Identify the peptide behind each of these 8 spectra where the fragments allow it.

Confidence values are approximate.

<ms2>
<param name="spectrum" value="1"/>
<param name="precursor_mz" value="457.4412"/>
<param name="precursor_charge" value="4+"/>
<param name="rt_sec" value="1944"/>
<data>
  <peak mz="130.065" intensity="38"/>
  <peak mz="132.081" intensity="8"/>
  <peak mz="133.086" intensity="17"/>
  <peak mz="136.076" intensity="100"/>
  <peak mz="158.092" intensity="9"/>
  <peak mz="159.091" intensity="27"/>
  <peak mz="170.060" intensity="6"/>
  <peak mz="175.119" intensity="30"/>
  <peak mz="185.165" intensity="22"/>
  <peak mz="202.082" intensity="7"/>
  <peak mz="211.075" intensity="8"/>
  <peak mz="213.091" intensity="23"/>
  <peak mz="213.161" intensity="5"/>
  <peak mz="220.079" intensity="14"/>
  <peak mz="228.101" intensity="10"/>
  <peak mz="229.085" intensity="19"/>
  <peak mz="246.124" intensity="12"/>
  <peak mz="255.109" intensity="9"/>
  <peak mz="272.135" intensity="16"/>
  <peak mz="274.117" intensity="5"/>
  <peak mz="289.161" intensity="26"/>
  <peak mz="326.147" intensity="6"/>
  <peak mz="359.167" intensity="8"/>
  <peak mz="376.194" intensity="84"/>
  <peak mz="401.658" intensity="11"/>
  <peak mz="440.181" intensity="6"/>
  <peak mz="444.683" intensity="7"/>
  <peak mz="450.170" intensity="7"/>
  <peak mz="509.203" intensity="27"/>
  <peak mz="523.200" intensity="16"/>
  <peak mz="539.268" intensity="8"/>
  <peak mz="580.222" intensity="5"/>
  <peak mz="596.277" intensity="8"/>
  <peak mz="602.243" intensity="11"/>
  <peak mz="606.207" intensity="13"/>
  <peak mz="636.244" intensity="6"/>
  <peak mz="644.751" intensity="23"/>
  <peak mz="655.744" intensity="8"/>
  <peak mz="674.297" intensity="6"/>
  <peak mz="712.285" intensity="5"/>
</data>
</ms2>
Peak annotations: 136.076 imm(Y), 158.092 y1-NH3, 159.091 imm(W), 175.119 y1, 185.165 a2, 202.082 int(SN), 213.161 b2, 246.124 int(SW-CO), 272.135 y2-NH3, 274.117 int(SW), 289.161 y2, 359.167 y3-NH3, 376.194 y3, 596.277 y5
Possible identities:
- LVSWYDNEWGYSNR and a calcium ion in place of two protons (+37.947 Da), position not fixed by the fragments (about even)

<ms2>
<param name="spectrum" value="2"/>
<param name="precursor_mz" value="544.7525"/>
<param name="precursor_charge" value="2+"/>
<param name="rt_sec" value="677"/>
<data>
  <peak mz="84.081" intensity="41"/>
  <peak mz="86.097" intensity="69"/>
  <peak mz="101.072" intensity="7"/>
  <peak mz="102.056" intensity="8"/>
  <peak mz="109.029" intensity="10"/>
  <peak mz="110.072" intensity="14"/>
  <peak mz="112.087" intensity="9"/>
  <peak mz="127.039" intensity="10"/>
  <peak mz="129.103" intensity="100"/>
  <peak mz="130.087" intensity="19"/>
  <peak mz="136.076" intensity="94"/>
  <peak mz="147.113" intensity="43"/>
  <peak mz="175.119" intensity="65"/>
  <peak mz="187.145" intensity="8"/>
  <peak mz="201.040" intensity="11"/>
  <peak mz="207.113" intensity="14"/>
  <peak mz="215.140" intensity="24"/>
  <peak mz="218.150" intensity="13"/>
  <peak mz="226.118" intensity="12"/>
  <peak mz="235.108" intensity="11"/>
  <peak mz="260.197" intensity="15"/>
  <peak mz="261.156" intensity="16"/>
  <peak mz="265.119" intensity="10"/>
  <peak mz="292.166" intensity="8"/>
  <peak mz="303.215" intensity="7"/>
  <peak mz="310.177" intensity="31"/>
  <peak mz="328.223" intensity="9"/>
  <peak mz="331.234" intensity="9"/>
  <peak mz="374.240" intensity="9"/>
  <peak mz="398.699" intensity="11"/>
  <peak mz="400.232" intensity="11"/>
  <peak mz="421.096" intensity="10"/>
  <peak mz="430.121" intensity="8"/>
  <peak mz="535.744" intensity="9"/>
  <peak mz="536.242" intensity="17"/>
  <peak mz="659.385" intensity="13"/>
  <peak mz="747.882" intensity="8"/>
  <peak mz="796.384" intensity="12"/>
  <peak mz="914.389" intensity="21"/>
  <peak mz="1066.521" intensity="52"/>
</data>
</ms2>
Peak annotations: 84.081 imm(K-NH3), 86.097 imm(L/I), 102.056 imm(E), 112.087 imm(R-NH3), 136.076 imm(Y), 175.119 y1, 265.119 a2, 303.215 y2, 398.699 y6^2, 400.232 y3-NH3, 430.121 b3, 535.744 parent-H2O^2, 536.242 parent-NH3^2, 659.385 y5, 914.389 b7
Possible identities:
- YEDEINKR + a sodium ion in place of a proton (+21.982 Da) (site open) (highly likely)

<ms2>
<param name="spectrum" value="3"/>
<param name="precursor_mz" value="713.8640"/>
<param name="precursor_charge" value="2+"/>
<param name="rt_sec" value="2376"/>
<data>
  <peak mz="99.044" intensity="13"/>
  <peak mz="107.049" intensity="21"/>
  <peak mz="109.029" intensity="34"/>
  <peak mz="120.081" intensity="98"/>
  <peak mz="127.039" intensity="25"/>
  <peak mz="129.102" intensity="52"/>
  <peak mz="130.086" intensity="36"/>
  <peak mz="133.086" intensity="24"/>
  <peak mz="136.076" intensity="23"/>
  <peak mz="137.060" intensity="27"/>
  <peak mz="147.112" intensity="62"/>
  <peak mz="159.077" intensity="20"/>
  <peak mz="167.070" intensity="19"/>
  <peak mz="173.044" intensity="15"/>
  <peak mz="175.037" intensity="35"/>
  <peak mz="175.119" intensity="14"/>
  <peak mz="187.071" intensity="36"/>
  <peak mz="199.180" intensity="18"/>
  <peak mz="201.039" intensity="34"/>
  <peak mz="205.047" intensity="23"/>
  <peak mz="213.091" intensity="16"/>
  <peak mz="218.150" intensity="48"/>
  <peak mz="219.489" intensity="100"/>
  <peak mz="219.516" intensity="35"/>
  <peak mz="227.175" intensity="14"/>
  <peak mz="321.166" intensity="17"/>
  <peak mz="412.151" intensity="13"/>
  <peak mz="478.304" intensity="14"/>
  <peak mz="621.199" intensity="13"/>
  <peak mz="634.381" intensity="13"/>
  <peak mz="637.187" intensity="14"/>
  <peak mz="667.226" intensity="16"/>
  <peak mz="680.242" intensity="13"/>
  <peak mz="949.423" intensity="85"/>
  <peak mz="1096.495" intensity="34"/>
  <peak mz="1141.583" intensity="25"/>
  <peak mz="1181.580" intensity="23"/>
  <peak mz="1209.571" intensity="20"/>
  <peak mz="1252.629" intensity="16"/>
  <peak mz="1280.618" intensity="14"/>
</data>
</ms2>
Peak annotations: 120.081 imm(F), 129.102 y1-H2O, 130.086 y1-NH3, 147.112 y1, 159.077 a2, 187.071 b2, 218.150 y2, 478.304 y4, 949.423 b9, 1096.495 b10, 1141.583 y10, 1181.580 a11, 1209.571 b11, 1280.618 b12
Possible identities:
- DAVNDLALDFLAK with a sodium ion in place of a proton (+21.982 Da) (unlocalised) (highly likely)

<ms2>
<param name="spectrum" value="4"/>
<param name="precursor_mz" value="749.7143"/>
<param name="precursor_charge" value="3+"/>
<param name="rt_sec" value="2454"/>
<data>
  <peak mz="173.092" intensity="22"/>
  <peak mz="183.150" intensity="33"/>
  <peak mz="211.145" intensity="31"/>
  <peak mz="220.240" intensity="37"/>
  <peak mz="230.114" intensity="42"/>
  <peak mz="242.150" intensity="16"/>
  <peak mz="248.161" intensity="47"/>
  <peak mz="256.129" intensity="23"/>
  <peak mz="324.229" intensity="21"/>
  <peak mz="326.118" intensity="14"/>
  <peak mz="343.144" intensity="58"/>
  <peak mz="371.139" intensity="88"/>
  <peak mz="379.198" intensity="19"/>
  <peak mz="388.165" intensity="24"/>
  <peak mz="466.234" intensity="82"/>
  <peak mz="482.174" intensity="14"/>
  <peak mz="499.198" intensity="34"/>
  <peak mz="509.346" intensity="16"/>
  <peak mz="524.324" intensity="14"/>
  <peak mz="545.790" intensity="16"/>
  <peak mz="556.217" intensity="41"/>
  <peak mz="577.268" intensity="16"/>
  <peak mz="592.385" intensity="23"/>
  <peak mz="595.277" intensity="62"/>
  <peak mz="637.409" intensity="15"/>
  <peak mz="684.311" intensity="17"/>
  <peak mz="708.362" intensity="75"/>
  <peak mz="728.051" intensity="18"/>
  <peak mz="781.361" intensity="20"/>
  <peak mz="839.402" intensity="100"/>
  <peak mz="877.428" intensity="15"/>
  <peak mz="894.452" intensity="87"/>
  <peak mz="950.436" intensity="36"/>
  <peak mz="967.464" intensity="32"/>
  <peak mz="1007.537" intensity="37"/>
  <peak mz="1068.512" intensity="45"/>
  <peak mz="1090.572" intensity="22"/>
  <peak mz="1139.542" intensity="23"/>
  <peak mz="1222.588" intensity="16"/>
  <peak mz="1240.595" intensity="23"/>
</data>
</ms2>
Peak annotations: 173.092 int(TA), 183.150 int(PI-CO), 211.145 int(PI), 230.114 int(TQ), 242.150 int(LQ), 248.161 y2, 324.229 int(PII), 343.144 a3, 371.139 b3, 379.198 y3, 466.234 y4, 482.174 b4-NH3, 499.198 b4, 545.790 b10-H2O^2, 556.217 b5, 577.268 y5-H2O, 595.277 y5, 684.311 b6, 708.362 y6, 781.361 b7, 839.402 y7, 877.428 b8-NH3, 894.452 b8, 950.436 y8-NH3, 967.464 y8, 1007.537 b9, 1068.512 y9, 1090.572 b10-H2O, 1139.542 y10, 1222.588 y11-H2O, 1240.595 y11
Possible identities:
- C(+57.02)N(-17.03)LQGKPIITATQMLESMTK (about even)
- C(+57.02)NLQ(-17.03)GKPIITATQMLESMTK (less likely)

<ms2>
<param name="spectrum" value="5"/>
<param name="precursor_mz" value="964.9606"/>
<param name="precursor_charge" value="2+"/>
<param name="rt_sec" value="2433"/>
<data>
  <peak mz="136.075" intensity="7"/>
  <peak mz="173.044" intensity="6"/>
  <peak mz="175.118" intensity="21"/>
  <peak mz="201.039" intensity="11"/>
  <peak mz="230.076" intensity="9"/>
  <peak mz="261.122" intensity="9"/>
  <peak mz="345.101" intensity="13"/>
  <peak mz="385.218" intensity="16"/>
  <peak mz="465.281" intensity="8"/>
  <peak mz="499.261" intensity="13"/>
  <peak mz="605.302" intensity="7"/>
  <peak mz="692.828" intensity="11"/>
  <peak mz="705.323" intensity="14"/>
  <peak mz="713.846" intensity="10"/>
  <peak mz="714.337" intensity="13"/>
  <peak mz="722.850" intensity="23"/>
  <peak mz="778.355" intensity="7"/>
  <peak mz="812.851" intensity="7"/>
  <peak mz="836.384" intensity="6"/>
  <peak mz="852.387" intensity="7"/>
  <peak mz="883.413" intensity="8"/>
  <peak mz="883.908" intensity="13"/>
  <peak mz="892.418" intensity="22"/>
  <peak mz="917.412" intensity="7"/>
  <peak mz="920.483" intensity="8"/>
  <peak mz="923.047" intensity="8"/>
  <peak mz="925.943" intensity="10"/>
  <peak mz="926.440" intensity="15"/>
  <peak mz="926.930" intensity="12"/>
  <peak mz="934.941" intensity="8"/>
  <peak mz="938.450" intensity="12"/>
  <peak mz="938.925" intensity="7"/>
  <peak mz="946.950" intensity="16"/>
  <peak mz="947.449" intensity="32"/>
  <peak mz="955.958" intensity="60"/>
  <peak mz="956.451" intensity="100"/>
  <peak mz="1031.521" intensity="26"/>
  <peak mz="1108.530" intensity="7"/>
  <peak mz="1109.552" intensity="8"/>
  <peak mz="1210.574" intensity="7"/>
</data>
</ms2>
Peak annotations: no assignments
Possible identities: no reliable match

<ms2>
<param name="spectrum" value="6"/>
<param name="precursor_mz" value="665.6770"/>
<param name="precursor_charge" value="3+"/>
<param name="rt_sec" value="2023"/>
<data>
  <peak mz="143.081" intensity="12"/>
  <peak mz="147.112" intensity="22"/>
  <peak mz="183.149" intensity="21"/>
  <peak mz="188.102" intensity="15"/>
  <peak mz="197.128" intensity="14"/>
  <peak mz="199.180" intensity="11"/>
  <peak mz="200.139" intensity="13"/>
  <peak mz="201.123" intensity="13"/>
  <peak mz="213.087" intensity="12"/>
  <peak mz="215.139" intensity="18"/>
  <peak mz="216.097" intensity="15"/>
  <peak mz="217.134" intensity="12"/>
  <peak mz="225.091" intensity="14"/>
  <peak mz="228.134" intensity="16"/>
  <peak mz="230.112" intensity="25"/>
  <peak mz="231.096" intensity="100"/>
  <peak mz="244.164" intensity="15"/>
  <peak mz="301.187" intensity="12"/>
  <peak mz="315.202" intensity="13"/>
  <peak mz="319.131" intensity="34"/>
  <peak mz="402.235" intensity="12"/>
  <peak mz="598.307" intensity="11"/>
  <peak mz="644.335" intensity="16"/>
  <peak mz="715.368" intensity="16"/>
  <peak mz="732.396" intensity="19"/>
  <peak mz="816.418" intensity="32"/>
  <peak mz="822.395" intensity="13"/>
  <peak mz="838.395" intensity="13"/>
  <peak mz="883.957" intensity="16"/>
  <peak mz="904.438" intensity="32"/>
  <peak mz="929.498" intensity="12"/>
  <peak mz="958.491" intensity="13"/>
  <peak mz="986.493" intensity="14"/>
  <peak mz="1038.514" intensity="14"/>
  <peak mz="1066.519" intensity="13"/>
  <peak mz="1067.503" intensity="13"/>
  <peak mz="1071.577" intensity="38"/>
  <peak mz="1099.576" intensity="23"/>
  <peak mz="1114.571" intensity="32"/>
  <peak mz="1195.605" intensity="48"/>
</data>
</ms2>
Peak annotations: 147.112 y1, 213.087 b2-NH3, 230.112 b2, 244.164 y2, 301.187 y3, 402.235 y4, 644.335 y6, 715.368 y7, 816.418 y8, 822.395 b7, 929.498 y9, 1038.514 a9, 1066.519 b9
Possible identities:
- TQTEINLPFITANQTGPK with a sodium ion in place of a proton (+21.982 Da); the site is not settled (highly likely)

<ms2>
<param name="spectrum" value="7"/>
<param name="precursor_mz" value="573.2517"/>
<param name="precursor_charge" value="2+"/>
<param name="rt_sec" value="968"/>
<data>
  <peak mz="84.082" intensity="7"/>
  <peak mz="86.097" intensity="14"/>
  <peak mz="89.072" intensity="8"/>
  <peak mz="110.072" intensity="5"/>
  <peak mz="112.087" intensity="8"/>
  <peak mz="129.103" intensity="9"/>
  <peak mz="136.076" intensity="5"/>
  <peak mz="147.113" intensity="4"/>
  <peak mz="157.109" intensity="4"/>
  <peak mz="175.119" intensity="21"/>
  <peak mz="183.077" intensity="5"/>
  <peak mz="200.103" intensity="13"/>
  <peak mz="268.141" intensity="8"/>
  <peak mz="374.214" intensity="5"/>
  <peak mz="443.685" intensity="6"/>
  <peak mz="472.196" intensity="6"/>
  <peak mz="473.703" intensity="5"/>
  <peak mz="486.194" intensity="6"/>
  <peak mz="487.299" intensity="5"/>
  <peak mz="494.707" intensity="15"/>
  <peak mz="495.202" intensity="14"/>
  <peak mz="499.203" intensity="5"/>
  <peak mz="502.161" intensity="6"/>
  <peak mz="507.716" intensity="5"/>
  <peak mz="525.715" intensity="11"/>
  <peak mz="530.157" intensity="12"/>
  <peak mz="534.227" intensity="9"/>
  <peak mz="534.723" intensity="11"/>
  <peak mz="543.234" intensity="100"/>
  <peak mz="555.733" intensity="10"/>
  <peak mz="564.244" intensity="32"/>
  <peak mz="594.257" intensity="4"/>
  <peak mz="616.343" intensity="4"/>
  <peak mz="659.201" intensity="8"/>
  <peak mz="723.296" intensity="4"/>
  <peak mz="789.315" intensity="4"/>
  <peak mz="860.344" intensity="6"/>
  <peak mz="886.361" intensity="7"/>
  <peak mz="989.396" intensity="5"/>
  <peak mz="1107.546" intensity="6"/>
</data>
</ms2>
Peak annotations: 86.097 imm(L/I), 112.087 imm(R-NH3), 136.076 imm(Y), 157.109 y1-H2O, 175.119 y1, 183.077 b2-NH3, 200.103 b2, 374.214 y3, 473.703 y7^2, 487.299 y4, 530.157 b4, 564.244 parent-H2O^2, 616.343 y5, 659.201 b5
Possible identities:
- AQYEEIAQR with a potassium ion in place of a proton (+37.956 Da) (unlocalised) (highly likely)

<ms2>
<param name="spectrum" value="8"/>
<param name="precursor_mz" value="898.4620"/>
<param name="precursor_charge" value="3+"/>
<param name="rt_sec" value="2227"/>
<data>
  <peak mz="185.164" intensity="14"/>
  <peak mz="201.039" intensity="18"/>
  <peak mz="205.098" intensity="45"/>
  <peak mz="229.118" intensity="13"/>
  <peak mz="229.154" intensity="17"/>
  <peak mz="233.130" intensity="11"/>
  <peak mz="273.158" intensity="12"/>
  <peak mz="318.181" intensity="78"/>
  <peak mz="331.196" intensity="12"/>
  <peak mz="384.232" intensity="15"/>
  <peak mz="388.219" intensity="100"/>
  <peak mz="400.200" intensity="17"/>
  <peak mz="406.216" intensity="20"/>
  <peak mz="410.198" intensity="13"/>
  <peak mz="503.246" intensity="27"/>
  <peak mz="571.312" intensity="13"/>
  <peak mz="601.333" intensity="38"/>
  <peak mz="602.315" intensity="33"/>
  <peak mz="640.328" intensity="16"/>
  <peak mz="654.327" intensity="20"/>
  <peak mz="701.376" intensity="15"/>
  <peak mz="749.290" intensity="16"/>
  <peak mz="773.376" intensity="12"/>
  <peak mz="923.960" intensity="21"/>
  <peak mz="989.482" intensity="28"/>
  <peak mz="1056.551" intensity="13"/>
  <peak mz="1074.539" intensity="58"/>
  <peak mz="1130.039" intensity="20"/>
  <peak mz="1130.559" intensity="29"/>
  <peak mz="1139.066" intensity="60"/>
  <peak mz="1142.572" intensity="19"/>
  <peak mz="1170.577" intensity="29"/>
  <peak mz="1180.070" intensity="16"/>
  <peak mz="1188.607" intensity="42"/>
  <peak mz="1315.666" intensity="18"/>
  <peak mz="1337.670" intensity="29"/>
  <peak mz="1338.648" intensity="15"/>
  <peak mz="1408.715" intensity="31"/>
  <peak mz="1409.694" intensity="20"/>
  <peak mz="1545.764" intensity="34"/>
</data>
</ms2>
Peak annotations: no assignments
Possible identities: unknown

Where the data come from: The sample material stems from Plasmodium falciparum 3D7. Digested with trypsin. MS2 spectra: HCD, acquired on Q Exactive HF.